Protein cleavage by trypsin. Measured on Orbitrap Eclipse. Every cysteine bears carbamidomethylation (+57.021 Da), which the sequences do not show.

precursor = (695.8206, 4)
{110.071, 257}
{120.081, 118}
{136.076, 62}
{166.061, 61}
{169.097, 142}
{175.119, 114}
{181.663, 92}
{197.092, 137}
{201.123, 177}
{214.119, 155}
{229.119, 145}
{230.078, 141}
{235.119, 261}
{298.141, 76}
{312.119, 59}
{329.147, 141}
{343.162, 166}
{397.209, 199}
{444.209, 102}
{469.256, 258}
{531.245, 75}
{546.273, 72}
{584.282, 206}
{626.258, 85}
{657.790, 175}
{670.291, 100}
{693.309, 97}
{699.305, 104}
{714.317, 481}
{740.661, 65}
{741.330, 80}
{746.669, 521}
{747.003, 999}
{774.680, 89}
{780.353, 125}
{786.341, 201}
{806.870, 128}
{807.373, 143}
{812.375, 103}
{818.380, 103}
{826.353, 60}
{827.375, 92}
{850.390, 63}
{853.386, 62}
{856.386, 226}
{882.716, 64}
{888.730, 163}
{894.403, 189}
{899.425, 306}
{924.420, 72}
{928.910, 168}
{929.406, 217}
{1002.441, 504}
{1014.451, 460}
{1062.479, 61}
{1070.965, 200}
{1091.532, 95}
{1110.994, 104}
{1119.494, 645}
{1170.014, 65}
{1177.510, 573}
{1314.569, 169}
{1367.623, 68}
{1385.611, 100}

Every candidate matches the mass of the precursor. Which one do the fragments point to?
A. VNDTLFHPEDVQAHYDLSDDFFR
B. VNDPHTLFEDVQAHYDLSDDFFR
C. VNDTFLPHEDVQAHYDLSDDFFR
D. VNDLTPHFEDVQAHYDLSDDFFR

It is D, VNDLTPHFEDVQAHYDLSDDFFR.

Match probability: 0.99
Marked peaks: 110.071 immonium H, 120.081 immonium F, 136.076 immonium Y, 175.119 y1, 197.092 b2-NH3, 201.123 int LS, 214.119 b2, 229.119 int DL, 230.078 int ND, 235.119 int PH, 312.119 b3-NH3, 329.147 b3, 343.162 int NDL, 444.209 int NDLT, 469.256 y3, 584.282 y4, 626.258 int PHFED, 657.790 y10(2+), 693.309 y11(2+), 699.305 y5, 714.317 y17(3+), 746.669 y18(3+), 747.003 y18(3+) 13C, 780.353 y19(3+), 786.341 y6, 806.870 y13(2+), 807.373 y13(2+) 13C, 856.386 y21(3+), 894.403 y22(3+), 899.425 y7, 928.910 y15(2+), 929.406 y15(2+) 13C, 1002.441 y16(2+), 1014.451 y8, 1070.965 y17(2+), 1110.994 y18-NH3(2+), 1119.494 y18(2+), 1170.014 y19(2+), 1177.510 y9, 1314.569 y10, 1385.611 y11